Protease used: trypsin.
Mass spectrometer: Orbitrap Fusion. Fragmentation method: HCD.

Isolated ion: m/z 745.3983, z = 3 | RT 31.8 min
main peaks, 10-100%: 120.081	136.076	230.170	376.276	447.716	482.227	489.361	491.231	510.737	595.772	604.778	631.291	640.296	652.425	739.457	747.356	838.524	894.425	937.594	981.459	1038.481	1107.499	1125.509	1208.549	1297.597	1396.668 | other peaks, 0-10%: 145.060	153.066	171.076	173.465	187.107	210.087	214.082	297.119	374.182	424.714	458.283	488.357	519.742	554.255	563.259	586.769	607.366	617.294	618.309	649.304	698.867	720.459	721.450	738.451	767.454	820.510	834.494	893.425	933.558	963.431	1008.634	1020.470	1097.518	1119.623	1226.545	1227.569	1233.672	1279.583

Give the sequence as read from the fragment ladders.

The precursor's neutral mass is 2233.173 Da, given m/z 745.3983 and charge 3+.

The y-ion series, read from the C-terminus, with a start of 19.018 (water plus a proton):
y1 376.276: +357.258 = K(+229.16)
y2 489.361: +113.085 = L/I
y3 652.425: +163.064 = Y
y4 739.457: +87.032 = S
y5 838.524: +99.067 = V
y6 937.594: +99.070 = V
y7 1008.634: +71.040 = A
The whole peptide (MH+) lies 1225.55 above the last y ion, matching residues not identified by this step

Starting from a proton (1.007), the b series reads from the N-terminus:
b2 458.283: +457.276 = a mass that would fit D + L/I, or E + V, or M + P, after taking off the terminal +229.16
b3 618.309: +160.026 = C(+57.02)
b4 747.356: +129.047 = E
b5 894.425: +147.069 = F
b6 981.459: +87.034 = S
b7 1038.481: +57.022 = G
b8 1125.509: +87.028 = S
b10 1297.597: +172.088 = a mass that would fit A + T
b11 1396.668: +99.071 = V

Joining the ladders at b 1125.509 and y 1008.634: 101.04 = T

The steps fix [457.276]C(cam)EFSGSTAVVSYLK(tmt), where a mass stands for residues that they leave open. L = Leu or Ile.

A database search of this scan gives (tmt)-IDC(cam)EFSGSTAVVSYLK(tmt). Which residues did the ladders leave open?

The gap of 457.276 is (tmt)-ID, calculated 457.274.
Peptide mass: 2233.171 Da (calculated).

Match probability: 99%
Explained peaks:
- 120.081: imm F
- 136.076: imm Y
- 145.060: int(SG)
- 187.107: int(VS)
- 230.170: cleaved tag
- 376.276: y1+
- 458.283: b2+
- 489.361: y2+
- 618.309: b3+
- 652.425: y3+
- 721.450: y4-H2O+
- 739.457: y4+
- 747.356: b4+
- 820.510: y5-H2O+
- 838.524: y5+
- 894.425: b5+
- 937.594: y6+
- 981.459: b6+
- 1008.634: y7+
- 1020.470: b7-H2O+
- 1038.481: b7+
- 1097.518: a8+
- 1107.499: b8-H2O+
- 1125.509: b8+
- 1208.549: b9-H2O+
- 1279.583: b10-H2O+
- 1297.597: b10+
- 1396.668: b11+
Probable second peptide in the scan: (tmt)-TYLIGGVDANYADYIK(tmt), charge 3, m/z 745.41; its peaks: b3+ 607.366, y4+ 767.454, b6+ 834.494, b7+ 933.558, b9+ 1119.623, b10+ 1233.672